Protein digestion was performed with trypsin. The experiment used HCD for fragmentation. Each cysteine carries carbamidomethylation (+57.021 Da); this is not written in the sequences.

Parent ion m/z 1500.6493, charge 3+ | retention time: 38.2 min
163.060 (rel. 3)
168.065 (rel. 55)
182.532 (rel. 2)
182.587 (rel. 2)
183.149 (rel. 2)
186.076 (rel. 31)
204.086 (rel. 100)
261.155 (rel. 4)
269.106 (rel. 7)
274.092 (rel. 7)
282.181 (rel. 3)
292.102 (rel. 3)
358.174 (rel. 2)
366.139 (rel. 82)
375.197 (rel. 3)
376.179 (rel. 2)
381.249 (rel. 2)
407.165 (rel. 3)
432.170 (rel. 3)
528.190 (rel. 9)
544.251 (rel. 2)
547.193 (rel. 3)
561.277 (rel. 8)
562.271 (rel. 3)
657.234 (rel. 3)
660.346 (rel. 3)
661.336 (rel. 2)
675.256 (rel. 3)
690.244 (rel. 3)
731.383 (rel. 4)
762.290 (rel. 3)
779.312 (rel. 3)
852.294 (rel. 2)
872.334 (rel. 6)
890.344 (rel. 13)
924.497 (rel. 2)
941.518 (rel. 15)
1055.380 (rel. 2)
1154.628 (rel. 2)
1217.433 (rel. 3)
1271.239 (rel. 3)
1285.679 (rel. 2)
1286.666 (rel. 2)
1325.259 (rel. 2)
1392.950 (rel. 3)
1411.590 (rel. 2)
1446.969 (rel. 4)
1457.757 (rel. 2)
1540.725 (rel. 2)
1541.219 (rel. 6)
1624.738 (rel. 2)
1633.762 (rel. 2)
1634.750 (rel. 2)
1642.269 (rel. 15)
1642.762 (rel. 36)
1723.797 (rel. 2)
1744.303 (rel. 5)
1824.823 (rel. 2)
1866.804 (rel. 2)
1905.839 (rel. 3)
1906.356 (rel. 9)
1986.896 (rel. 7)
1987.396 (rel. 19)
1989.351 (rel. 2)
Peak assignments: y3 +GGK (261.155); y4 +N (375.197); y5 +W (561.277); y6 +V (660.346); y7 +A (731.383); y9 +PI (941.518); y11 +NV (1154.628); y12 +M (1285.679); y14 +TA (1457.757); b2 +MH (269.106); b3 +Y (432.170); b4 +D (547.193); b5 +Q (675.256); b6 +S (762.290); b7 +Q (890.344); y4-NH3 (358.174); y5-NH3 (544.251); y9-NH3 (924.497); b7-H2O (872.334); oxonium HexNAc-2H2O (168.065); oxonium HexNAc-H2O (186.076); oxonium HexNAc (204.086); oxonium HexHexNAc (366.139); oxonium Hex2HexNAc (528.190); Y0 2+ (1540.725); Y1 2+ (1642.269); Y3 2+ (1824.823); Y4 2+ (1905.839); Y5 2+ (1986.896); int. PIA (282.181); int. VPIA (381.249); Y0 2+ isotope (1541.219); Y1 2+ isotope (1642.762); Y4 2+ isotope (1906.356); Y5 2+ isotope (1987.396)
Candidate: MHYDQSQPPYYNVTAMNVPIAVWNGGK with an N-glycan of about 1419 Da, composition not settled, 90%
Observed mass: 4498.926 Da